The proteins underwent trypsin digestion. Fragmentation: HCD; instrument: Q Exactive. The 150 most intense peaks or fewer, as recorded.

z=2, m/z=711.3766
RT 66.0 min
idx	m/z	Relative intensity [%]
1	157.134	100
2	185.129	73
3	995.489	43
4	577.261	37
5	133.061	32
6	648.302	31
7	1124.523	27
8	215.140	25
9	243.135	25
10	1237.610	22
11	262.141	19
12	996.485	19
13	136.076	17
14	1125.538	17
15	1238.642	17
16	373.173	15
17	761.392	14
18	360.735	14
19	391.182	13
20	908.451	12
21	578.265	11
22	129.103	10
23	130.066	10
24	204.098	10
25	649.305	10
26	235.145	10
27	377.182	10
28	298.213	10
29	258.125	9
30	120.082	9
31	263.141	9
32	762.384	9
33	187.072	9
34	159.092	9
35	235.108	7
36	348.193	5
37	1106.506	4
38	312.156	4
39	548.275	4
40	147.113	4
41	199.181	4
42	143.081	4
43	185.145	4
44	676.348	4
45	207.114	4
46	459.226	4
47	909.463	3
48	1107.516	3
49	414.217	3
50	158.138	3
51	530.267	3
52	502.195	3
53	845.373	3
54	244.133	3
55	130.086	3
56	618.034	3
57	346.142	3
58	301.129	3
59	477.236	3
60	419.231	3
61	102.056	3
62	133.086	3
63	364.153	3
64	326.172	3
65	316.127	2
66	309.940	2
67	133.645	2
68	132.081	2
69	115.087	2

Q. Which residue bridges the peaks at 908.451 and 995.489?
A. The gap equals 87.038 and corresponds to serine (S), which has a residue mass of 87.032.

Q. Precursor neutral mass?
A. Evaluating 2 × (m/z − 1.00728) gives 1420.739 Da.

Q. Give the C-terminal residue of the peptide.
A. Lysine, symbol K.

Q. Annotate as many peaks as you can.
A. y1 147.113, y2 262.141, y3 391.182, y4 577.261, y5 648.302, y6 761.392, y7 908.451, y8 995.489, y9 1124.523, y10 1237.610, b2 185.129, b3 298.213, y1-H2O 129.103, y1-NH3 130.086, y2-H2O 244.133, y3-H2O 373.173, y9-H2O 1106.506, a2 157.134, int(SF-CO) 207.114, int(IE-CO) 215.140, int(SF) 235.108, int(IE) 243.135, int(AW) 258.125, int(ESF-H2O) 346.142, int(SFL) 348.193, int(ESF) 364.153, int(SFLA) 419.231, int(IESF) 477.236, int(AWED) 502.195, immonium E 102.056, immonium F 120.082, immonium W 159.092, a2 M+1 158.138, y4 M+1 578.265, y5 M+1 649.305, y7 M+1 909.463, y8 M+1 996.485, y9-H2O M+1 1107.516

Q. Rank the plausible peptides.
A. AIIESFLAWEDK
Certainty: very strong

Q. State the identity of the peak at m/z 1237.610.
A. That peak, m/z 1237.610, is y10: the last 10 residues (IESFLAWEDK), charge 1+.

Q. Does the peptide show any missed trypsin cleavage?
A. No site was missed.

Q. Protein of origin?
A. Glutathione S-transferase domain-containing protein (efa1G, B0G141), residues 383 to 394.

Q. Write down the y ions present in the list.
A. y1, y2, y3, y4, y5, y6, y7, y8, y9 and y10.